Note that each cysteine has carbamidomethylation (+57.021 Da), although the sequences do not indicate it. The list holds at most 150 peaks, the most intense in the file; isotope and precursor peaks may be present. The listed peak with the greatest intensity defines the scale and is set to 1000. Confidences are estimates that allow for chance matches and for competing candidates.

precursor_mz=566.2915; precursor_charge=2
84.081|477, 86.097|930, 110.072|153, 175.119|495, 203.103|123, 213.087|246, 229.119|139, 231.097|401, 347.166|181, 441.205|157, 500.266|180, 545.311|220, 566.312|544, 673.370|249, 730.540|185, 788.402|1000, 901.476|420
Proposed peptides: {"ETLDQQK[GG]R": "99%"}
Modified residues: a diglycine remnant of ubiquitin on K7 | Molecular formula: C45H78N16O18 | Monoisotopic mass: 1130.5680 Da | Backbone bonds with an ion: 5 of 7 | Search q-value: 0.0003 | Organism: Mus musculus | Observed mass: 1130.568 Da | Order taken from the database: E1-T2, Q6-K7
Fragment matches: 788.402 -> y5; 86.097 -> immonium L/I; 175.119 -> y1; 901.476 -> y6; 231.097 -> b2; 673.370 -> y4; 213.087 -> b2-H2O; 545.311 -> y3; 441.205 -> b4-H2O; 229.119 -> internal LD; 203.103 -> a2

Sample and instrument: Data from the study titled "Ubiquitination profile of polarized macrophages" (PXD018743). Sample species: Mus musculus. The study profiles protein ubiquitination in mouse macrophages polarized by different stimuli. Macrophages treated with PBS (control), LPS (pro-inflammatory) or IL-4 (alternative stimulation) were subjected to ubiquitin-remnant (K-ε-GG) peptide enrichment and label-free LC-MS/MS, one run per condition. Sample details: material: macrophages; treatment: interleukin-4; extract: K-ε-GG ubiquitin remnant peptide enrichment. Proteolytic enzyme: trypsin. The fragmentation method was HCD, and the measurements were made on Q Exactive.